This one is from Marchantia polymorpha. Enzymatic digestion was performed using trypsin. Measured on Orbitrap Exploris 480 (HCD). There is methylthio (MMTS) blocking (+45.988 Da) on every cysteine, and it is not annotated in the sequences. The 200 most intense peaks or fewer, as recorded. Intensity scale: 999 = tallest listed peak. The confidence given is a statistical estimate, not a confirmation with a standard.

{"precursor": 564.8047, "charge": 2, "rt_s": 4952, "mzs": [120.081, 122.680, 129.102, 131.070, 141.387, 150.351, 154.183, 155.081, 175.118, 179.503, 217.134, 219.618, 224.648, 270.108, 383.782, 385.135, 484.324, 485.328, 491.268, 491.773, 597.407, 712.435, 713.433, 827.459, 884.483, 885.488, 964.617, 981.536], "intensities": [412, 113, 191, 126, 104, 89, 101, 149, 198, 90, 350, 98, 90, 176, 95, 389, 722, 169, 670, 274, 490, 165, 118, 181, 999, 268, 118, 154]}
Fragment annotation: y1 +R (175.118), y4 +PIV (484.324), y5 +I (597.407), y6 +D (712.435), y7 +D (827.459), y8 +G (884.483), y9 +P (981.536), y9^2+ (491.268), a2 (217.134), PG internal (155.081), PGD internal (270.108), PGDD internal (385.135), F immonium (120.081), y4 iso1 (485.328), y9^2+ iso1 (491.773), y6 iso1 (713.433), y8 iso1 (885.488)
Top hit: FPGDDIPIVR
Estimated confidence: 99%
PTMs: none; Formula: C52H81N13O15; Theoretical neutral mass: 1127.5975 Da; Error: -2.4 ppm; Precursor neutral mass: 1127.595 Da; Residues whose order the peaks leave open: P7-V9